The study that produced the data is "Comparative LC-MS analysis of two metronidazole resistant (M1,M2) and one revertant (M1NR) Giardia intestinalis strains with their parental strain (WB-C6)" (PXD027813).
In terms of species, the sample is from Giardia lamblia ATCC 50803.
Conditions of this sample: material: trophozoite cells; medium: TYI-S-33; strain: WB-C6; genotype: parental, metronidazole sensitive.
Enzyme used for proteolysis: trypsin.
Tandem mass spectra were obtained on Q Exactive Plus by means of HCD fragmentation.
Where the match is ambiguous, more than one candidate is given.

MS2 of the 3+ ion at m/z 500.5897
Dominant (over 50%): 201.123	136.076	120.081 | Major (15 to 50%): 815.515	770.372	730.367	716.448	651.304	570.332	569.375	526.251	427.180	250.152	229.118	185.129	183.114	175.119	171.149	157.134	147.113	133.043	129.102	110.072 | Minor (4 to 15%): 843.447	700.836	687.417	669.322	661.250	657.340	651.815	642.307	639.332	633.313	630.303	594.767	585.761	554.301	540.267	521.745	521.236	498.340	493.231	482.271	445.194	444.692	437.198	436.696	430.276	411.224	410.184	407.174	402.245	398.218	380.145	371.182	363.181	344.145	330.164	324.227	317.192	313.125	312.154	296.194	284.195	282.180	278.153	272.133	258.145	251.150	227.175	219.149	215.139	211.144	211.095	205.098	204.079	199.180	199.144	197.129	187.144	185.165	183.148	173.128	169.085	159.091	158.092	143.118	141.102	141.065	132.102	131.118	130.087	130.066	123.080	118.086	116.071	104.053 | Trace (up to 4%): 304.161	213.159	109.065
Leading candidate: VVIFGSGDSGLLAAR plus a calcium ion in place of two protons (+37.947 Da), site not determined - favoured, 75%
Measured neutral mass: 1498.747 Da
Fragment annotation: 120.081 (imm F), 175.119 (y1), 171.149 (a2), 651.304 (y13^2), 199.144 (b2), 430.276 (y4), 642.307 (y13-H2O^2), 317.192 (y3), 594.767 (y12^2), 687.417 (y7), 700.836 (y14^2), 521.236 (y11^2), 158.092 (y1-NH3), 585.761 (y12-H2O^2)